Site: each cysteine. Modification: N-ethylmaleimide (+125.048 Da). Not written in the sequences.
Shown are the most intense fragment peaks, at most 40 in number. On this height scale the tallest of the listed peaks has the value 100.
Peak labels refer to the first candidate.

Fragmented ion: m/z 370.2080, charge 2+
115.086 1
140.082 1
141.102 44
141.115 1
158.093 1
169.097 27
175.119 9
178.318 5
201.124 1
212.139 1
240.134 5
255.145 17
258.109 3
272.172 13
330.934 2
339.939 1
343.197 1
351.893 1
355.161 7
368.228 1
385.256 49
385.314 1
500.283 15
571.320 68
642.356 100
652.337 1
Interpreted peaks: [(175.119, "y1 +R"), (272.172, "y2 +P"), (385.256, "y3 +I"), (500.283, "y4 +D"), (571.320, "y5 +A"), (642.356, "y6 +A"), (169.097, "b2 +PA"), (240.134, "b3 +A"), (355.161, "b4 +D"), (158.093, "y1-NH3"), (255.145, "y2-NH3"), (368.228, "y3-NH3"), (141.102, "a2"), (212.139, "a3"), (258.109, "AAD internal")]
Call: PAADIPR
Estimated confidence: 99%
PTMs: none
Elemental formula: C32H54N10O10
Calculated monoisotopic mass: 738.4024 Da
Matched intensity: 95%
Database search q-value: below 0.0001
Observed mass: 738.401 Da
Residues the ladder does not order: none

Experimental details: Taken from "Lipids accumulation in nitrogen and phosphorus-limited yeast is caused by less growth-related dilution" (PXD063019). Species in the dataset: Yarrowia lipolytica and Rhodotorula toruloides. Sample conditions: strain: IFO0880; material: cells; method: label-free data-dependent acquisition, Orbitrap Fusion Lumos. The sample was digested using trypsin. Fragmentation mode: HCD.